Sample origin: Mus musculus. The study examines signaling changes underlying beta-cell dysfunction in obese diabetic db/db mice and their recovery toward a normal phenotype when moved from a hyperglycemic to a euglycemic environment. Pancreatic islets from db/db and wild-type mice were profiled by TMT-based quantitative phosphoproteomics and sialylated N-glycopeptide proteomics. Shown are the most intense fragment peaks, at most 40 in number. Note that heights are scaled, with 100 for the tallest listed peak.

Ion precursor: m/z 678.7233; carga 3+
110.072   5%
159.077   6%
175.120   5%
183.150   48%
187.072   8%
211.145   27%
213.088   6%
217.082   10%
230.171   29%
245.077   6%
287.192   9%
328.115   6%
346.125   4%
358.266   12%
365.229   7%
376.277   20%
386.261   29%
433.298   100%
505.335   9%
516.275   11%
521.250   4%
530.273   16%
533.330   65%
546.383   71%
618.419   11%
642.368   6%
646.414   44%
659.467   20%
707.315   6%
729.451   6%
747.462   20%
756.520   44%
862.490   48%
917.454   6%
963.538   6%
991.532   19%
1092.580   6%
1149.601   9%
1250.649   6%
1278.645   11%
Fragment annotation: 376.277 (y1 +K[+229.1629]), 433.298 (y2 +G), 546.383 (y3 +I), 659.467 (y4 +L), 756.520 (y5 +P), 287.192 (b1 +[+229.1629]-G), 386.261 (b2 +V), 533.330 (b3 +F), 646.414 (b4 +I), 747.462 (b5 +T), 862.490 (b6 +N[+0.9840]), 991.532 (b7 +E), 1092.580 (b8 +T), 1149.601 (b9 +G), 1278.645 (b10 +Q[+0.9840]), 729.451 (b5-H2O), 358.266 (a2), 505.335 (a3), 618.419 (a4), 963.538 (a7), 1250.649 (a10), 159.077 (int. TG), 183.150 (int. PL-CO), 187.072 (int. GQ[+0.9840]), 211.145 (int. PL), 217.082 (int. TN[+0.9840]), 245.077 (int. N[+0.9840]E), 328.115 (int. TN[+0.9840]E-H2O), 346.125 (int. TN[+0.9840]E), 230.171 (whole tag)
Candidates:
1. [+229.1629]-GVFITN[+0.9840]ETGQ[+0.9840]PLIGK[+229.1629] (prob. 0.99)
Molecular formula: C87[13C]8H154N18[15N]2O28
Precursor error: +1.5 ppm
Explained intensity: 91%
Backbone bonds with an ion: 14 of 14
From protein: Lysosomal alpha-glucosidase (Gaa, P70699)
Location: 465-479
Organism: Mus musculus
Neutral mass: 2033.148 Da